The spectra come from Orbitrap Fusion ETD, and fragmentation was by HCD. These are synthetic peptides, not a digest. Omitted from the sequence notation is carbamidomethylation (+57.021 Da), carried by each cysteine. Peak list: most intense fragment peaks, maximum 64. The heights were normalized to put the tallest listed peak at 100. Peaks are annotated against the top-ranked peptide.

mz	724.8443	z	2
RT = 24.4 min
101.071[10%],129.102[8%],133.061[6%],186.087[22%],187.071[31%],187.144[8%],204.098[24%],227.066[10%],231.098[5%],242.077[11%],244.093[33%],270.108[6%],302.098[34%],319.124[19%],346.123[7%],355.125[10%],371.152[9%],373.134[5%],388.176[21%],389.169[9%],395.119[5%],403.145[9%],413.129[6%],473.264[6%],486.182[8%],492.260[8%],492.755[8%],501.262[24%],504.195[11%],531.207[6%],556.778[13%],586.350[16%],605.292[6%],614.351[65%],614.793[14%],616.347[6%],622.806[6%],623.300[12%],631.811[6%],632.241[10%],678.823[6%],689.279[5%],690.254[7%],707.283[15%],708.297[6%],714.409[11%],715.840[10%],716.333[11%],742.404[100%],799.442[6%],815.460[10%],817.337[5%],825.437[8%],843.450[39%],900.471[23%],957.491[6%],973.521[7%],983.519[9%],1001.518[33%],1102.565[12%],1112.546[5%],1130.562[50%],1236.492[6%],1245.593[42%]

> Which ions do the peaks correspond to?
101.071: Q immonium
186.087: y(2)-H2O
187.071: y(2)-NH3
204.098: y(2)
231.098: int TE
244.093: int DQ
302.098: y(3)-NH3
319.124: y(3)
346.123: int TED
355.125: int EDQ-H2O
371.152: b(3)-NH3
373.134: int EDQ
388.176: b(3)
389.169: int TGTE
403.145: int GTED
473.264: a(4)
492.260: b(9)-H2O²⁺
492.755: b(9)-NH3²⁺
501.262: b(4)
531.207: y(5)-H2O
556.778: b(10)-H2O²⁺
586.350: a(5)
614.351: b(5)
614.793: b(11)-NH3²⁺
623.300: b(11)²⁺
678.823: b(12)-NH3²⁺
689.279: y(7)-H2O
690.254: y(7)-NH3
707.283: y(7)
708.297: y(7) 13C
714.409: a(6)
715.840: precursor-H2O²⁺
716.333: precursor-NH3²⁺
742.404: b(6)
815.460: a(7)
817.337: y(8)-H2O
825.437: b(7)-H2O
843.450: b(7)
900.471: b(8)
973.521: a(9)
983.519: b(9)-H2O
1001.518: b(9)
1102.565: a(10)
1112.546: b(10)-H2O
1130.562: b(10)
1245.593: b(11)

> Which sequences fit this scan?
ACRLLQTGTEDQG
Probability correct: 99%

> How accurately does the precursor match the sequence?
Calc. m/z 724.8435, error +1.0 ppm.

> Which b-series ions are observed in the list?
b3, b4, b5, b6, b7, b8, b9, b10 and b11.

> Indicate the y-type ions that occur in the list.
y2, y3 and y7.

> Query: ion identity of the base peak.
The peak at m/z 742.404 is the ion b(6), which here means the first 6 residues (ACRLLQ), charge 1+.